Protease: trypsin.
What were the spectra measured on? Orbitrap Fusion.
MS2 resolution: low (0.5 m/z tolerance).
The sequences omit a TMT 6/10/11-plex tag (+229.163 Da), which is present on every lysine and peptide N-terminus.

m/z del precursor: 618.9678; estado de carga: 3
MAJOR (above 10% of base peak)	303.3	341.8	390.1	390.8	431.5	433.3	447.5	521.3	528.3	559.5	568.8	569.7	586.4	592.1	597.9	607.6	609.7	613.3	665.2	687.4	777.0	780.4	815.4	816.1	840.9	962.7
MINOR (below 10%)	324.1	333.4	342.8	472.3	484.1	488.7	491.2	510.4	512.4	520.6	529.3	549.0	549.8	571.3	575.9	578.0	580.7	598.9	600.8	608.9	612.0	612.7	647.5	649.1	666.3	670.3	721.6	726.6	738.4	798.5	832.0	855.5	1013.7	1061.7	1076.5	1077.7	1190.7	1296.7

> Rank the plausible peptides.
1) GGPSHNNM(+15.99)QQQQQR, probability 0.99

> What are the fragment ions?
y2 (303.3) | y3 (431.5) | y4 (559.5) | y5 (687.4) | y6 (815.4) | y7 (962.7) | y8 (1076.5) | y9 (1190.7) | b4 (528.3) | b5 (665.2) | b5(2+) (333.4) | b7(2+) (447.5) | b10 (1296.7) | b10(2+) (649.1) | b12(2+) (777.0) | b13(2+) (840.9) | y6-NH3 (798.5) | b4-H2O (510.4) | b5-H2O (647.5) | b9-H2O(2+) (575.9) | b13-H2O(2+) (832.0) | parent-H2O(3+) (613.3) | b4 M+1 (529.3) | b5 M+1 (666.3)

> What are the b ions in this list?
b4, b5, b7, b10, b12 and b13.

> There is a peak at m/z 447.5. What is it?
m/z 447.5 is due to b7(2+), that is, the first 7 residues (GGPSHNN), charge 2+.

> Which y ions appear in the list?
y2, y3, y4, y5, y6, y7, y8 and y9.